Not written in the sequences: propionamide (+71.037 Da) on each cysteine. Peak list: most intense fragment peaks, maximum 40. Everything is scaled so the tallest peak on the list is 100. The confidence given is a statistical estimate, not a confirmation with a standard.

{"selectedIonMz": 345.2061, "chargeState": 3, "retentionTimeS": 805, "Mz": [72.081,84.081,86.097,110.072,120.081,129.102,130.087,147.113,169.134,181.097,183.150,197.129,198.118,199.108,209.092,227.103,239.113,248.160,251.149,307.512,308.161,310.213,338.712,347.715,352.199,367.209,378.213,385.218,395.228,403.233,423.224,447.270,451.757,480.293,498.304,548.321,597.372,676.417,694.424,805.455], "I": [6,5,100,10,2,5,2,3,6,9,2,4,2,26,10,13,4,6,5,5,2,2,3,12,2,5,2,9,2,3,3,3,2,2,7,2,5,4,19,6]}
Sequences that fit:
1. IPT(+27.99)PVIHTK: leaning
2. (+27.99)-IPTPVIHTK: doubtful
These differ only in where the modification sits.
Protein: Creatine kinase U-type, mitochondrial (CKMT1A, P12532); Observed mass: 1032.596 Da
Ions assigned for the leading candidate:
72.081 immonium V
84.081 immonium K-NH3
86.097 immonium L/I
110.072 immonium H
129.102 y1-H2O
130.087 y1-NH3
147.113 y1
169.134 internal-PV-CO
183.150 a2
197.129 internal-PV
199.108 internal-PT(+27.99)-CO
209.092 internal-PT(+27.99)-H2O
227.103 internal-PT(+27.99)
239.113 internal-HT
248.160 y2
251.149 internal-IH
307.512 y8+++
310.213 internal-PVI
338.712 y6-H2O++
347.715 y6++
352.199 internal-IHT
367.209 y3-H2O
385.218 y3
403.233 y7-H2O++
423.224 internal-PT(+27.99)PV
447.270 internal-PVIH
451.757 y8-H2O++
480.293 y4-H2O
498.304 y4
548.321 internal-PVIHT
597.372 y5
676.417 y6-H2O
694.424 y6
805.455 y7-H2O

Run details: The analysed material came from Homo sapiens. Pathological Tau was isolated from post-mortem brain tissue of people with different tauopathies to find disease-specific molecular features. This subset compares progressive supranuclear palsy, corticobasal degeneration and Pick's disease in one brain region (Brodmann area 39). Protein digestion was performed with trypsin. Measured on Q Exactive HF (HCD).